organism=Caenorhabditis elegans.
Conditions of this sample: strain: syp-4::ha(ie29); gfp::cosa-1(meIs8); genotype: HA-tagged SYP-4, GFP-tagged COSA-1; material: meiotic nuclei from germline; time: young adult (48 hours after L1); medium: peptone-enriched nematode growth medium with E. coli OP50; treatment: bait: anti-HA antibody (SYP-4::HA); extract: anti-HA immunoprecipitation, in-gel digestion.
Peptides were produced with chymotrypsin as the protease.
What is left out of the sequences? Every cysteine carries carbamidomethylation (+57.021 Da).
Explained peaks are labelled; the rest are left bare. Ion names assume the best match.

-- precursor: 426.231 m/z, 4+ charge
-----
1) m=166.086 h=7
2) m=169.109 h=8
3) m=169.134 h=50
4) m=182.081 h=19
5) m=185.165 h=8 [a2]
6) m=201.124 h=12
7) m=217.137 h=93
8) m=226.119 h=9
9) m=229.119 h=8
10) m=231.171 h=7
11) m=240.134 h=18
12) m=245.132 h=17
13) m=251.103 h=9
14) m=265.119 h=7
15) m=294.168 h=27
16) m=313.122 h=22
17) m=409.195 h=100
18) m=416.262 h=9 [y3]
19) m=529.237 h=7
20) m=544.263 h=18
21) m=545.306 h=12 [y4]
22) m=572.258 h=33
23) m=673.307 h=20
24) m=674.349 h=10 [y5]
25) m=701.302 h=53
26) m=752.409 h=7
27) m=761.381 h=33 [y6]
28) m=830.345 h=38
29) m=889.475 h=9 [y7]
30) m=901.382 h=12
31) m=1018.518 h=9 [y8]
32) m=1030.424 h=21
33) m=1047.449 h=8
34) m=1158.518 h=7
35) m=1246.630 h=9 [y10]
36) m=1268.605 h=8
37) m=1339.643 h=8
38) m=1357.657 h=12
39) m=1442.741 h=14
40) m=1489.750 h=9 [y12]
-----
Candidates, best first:
* VLDKDLEKSEEQRL (90%)
Mods: none
Elemental formula: C72H124N20O27
Theoretical neutral mass: 1700.8945 Da
Matched intensity: 14%
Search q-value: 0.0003
Protein match: Eukaryotic translation initiation factor 5 (C37C3.2, Q22918)
Precursor neutral mass: 1700.895 Da
Residues the ladder does not order: V1-L2, D3-K4, D5-L6, Q12-L14